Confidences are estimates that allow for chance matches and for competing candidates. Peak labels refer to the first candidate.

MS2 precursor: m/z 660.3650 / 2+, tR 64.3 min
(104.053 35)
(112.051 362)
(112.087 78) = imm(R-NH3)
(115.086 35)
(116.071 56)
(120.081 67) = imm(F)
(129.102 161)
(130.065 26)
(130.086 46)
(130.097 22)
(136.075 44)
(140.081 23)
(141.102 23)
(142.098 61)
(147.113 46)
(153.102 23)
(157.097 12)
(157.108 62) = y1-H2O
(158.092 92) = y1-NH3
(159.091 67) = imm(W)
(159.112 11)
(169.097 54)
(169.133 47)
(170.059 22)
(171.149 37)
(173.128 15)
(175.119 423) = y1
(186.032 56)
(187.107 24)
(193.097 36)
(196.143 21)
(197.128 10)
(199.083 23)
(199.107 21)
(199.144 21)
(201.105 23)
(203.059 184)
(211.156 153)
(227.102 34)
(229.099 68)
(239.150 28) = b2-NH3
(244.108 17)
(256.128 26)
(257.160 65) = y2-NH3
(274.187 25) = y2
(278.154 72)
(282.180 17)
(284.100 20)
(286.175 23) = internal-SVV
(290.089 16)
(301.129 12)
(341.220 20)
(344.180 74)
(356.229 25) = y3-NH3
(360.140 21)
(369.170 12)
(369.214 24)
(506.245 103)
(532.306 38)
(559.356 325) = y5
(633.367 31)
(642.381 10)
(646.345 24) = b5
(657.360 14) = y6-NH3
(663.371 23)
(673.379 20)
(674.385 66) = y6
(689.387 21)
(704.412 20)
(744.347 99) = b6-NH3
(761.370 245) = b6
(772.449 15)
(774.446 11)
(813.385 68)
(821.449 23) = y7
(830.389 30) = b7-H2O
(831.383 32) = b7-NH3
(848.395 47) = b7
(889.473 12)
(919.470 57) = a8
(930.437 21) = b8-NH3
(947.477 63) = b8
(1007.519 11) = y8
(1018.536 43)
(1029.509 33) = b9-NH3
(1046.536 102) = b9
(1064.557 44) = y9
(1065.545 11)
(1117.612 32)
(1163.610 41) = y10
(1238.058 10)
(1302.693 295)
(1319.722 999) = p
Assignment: RVGWFDSVVVR
Assignment confidence: firm, 99%
Mods: none | Chemical formula: C61H94N18O15 | Calculated mass: 1318.7146 Da | Precursor error: +0.6 ppm | Intensity explained: 52% | Cleavages seen: 10 of 10 | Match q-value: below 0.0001 | From protein: Adenylosuccinate synthetase (purA, A0A0B6AKS1) | Position in protein: 305-315 | Organism: Priestia megaterium | Neutral mass: 1318.715 Da | Order taken from the database: none

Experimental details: Species sampled: Priestia megaterium NBRC 15308 = ATCC 14581. Recorded for this sample: strain: NBRC 15308 (ATCC 14581). The protein sample was treated with trypsin for digestion. Measured on Q Exactive.